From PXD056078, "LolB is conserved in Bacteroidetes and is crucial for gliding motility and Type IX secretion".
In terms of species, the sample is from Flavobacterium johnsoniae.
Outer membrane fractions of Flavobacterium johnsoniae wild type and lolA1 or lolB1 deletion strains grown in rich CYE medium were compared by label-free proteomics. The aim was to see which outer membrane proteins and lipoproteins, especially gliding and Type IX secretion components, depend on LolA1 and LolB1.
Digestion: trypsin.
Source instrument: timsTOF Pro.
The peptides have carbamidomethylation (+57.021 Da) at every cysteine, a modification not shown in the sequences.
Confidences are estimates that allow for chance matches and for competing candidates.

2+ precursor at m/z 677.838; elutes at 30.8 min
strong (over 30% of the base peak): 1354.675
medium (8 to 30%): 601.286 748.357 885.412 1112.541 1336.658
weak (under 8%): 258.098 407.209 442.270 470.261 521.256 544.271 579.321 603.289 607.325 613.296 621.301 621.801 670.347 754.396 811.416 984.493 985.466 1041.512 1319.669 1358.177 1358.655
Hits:
1. LEAGVHFGHMTR (very high)
Calculated mass: 1353.6612 Da | Intensity explained: 86% | Backbone bonds with an ion: 9 of 11 | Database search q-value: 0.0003 | From protein: Small ribosomal subunit protein uS2 (rpsB, A5FJG9) | Residues: 11-22 | Species: Flavobacterium johnsoniae | Peptide ends: one end was not made by the enzyme | Order taken from the database: M10-R12
Fragment ions:
* 407.209 = y3
* 544.271 = y4
* 601.286 = y5
* 748.357 = y6
* 885.412 = y7
* 984.493 = y8
* 1041.512 = y9
* 521.256 = y9^2
* 1112.541 = y10
* 621.301 = y11^2
* 470.261 = b5
* 607.325 = b6
* 754.396 = b7
* 811.416 = b8
* 442.270 = a5
* 1354.675 = precursor